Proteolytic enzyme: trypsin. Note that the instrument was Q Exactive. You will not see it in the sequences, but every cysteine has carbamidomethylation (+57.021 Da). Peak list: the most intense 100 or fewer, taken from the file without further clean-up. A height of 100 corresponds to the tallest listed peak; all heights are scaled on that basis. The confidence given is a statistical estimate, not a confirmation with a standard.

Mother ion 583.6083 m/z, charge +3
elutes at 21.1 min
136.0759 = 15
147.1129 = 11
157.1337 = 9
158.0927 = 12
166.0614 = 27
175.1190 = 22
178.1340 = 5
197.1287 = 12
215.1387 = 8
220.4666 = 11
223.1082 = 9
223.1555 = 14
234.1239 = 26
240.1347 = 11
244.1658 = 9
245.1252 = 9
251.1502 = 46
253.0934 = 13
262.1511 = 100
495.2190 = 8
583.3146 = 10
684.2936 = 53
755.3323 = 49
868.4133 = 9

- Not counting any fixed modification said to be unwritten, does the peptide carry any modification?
  No modifications to list.

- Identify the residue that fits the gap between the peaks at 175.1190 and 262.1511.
  The difference is 87.0321, which corresponds to serine (S), residue mass 87.0320.

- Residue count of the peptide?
  15 residues in total.

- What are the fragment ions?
  262.1511: y2+, 684.2936: y6+, 755.3323: y7+, 251.1502: b2+, 175.1190: y1+, 136.0759: immonium Y, 223.1555: a2+, 253.0934: internal HD, 158.0927: y1-NH3+, 245.1252: y2-NH3+, 868.4133: y8+, 495.2190: b4+

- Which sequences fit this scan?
  LHDEKEEIAGSYDSR (very high)